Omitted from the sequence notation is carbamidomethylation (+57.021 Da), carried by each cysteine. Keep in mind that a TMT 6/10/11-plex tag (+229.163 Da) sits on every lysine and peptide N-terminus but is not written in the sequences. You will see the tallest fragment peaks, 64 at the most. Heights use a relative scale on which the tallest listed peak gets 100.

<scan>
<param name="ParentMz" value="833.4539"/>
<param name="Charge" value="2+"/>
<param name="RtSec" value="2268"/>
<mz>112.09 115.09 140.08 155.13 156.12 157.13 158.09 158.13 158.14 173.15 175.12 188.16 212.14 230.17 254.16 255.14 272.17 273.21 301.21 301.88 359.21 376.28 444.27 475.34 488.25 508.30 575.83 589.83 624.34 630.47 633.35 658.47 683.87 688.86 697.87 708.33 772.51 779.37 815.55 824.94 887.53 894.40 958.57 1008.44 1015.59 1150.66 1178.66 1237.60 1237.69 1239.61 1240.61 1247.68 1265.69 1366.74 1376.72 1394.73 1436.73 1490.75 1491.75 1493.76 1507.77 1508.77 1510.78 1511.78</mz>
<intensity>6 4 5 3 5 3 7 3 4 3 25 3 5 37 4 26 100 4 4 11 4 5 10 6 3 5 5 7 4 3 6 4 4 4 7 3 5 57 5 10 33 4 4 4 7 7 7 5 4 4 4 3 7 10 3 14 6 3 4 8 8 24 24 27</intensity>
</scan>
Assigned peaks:
- 175.12: y1
- 272.17: y2
- 488.25: y4
- 708.33: y6
- 779.37: y7
- 894.40: y8
- 1008.44: y9
- 301.21: b1
- 658.47: b2
- 772.51: b3
- 887.53: b4
- 958.57: b5
- 1015.59: b6
- 508.30: b6 2+
- 1178.66: b7
- 589.83: b7 2+
- 1265.69: b8
- 633.35: b8 2+
- 1394.73: b9
- 697.87: b9 2+
- 158.09: y1-NH3
- 254.16: y2-H2O
- 255.14: y2-NH3
- 1247.68: b8-H2O
- 624.34: b8-H2O 2+
- 1376.72: b9-H2O
- 688.86: b9-H2O 2+
- 273.21: a1
- 630.47: a2
- 1150.66: a7
- 1237.69: a8
- 1366.74: a9
- 824.94: parent-NH3 2+
- 112.09: R-NH3 immonium
- 230.17: intact tag
Candidate: AKNDAGYSEPR (confidence 99%)
Molecular formula: C66[13C]8H118N18[15N]2O23
Precursor mass error: +2.7 ppm
Matched intensity: 68%
Protein: Titin (Ttn, A2ASS6)
Position in protein: 30409-30419
Precursor neutral mass: 1664.893 Da

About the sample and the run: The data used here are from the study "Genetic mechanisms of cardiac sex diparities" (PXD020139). Material from Mus musculus was analysed. The sample: material: heart; mixed conditions: sexes and strains or genotypes in one TMT set; fraction: 3. The proteins had been digested by trypsin. Mass spectrometer Q Exactive HF, fragmentation HCD.